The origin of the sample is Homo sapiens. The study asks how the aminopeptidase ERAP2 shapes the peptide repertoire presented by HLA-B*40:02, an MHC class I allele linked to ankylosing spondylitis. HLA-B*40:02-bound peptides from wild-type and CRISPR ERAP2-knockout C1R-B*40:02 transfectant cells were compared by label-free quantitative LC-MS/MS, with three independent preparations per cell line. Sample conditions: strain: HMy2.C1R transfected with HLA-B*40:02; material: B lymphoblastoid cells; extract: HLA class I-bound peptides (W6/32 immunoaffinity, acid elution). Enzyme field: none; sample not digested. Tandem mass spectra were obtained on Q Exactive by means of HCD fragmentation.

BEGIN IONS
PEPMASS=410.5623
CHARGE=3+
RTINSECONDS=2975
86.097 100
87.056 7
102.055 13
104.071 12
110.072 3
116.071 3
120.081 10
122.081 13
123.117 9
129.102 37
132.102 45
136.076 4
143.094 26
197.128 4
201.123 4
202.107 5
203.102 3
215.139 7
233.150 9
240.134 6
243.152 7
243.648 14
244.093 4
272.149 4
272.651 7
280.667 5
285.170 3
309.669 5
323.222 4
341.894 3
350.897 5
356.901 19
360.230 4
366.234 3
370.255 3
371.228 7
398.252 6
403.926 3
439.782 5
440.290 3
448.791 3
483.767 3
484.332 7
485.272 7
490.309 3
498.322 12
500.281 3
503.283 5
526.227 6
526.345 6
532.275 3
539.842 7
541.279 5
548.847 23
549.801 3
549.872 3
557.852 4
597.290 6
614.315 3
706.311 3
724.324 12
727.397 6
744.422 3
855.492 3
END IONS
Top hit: KEIENLKNEL, 80%; KELNELKDQI, 20%
The fragments do not clearly separate these candidates.
Observed mass: 1228.665 Da
Fragment annotation for the first candidate: 86.097 immonium L/I, 87.056 immonium N, 102.055 immonium E, 132.102 y1, 240.134 b2-18, 371.228 b3, 485.272 b8^2, 503.283 y4, 541.279 b9-17^2, 597.290 b5-17, 614.315 b5, 727.397 b6, 855.492 b7